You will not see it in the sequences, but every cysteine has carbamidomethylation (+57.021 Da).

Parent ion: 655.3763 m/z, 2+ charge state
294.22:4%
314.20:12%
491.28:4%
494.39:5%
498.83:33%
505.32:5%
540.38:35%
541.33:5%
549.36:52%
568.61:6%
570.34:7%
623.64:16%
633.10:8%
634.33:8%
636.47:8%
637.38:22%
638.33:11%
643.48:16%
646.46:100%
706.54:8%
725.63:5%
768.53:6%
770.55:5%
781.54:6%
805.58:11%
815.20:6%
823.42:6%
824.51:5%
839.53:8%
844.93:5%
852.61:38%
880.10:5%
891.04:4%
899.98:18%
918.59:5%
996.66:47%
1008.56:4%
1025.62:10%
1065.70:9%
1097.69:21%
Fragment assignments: y2 at 294.22; y4 at 494.39; y6 at 770.55; y8 at 996.66; y8 2+ at 498.83; y9 at 1097.69; y9 2+ at 549.36; b3 at 314.20; b5 at 540.38; b6-NH3 at 636.47; p-H2O 2+ at 646.46; b5 13C at 541.33
Proposed sequence: VLTPELYAELR(+6)
Reliability: very strong, 99%
Other candidates: nothing close
Mods: a heavy SILAC label on R11
Calculated monoisotopic mass: 1308.7385 Da
Backbone bonds with an ion: 5 of 10
From protein: Creatine kinase B-type (CKB, P12277)
Species: Homo sapiens
Observed mass: 1308.738 Da
Stretches of unproven order: V1-L2, P4-E5, L6-Y7, A8-E9, L10-R11

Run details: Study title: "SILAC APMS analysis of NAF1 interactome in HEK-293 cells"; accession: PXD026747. The sample was taken from Homo sapiens. Experimental condition: strain: Flp-In T-REx 293; material: cells; time: 3 h induction. Protease for the digest: trypsin. Spectrometer: LTQ Orbitrap Elite. The fragment scans are low resolution (about ±0.5 m/z).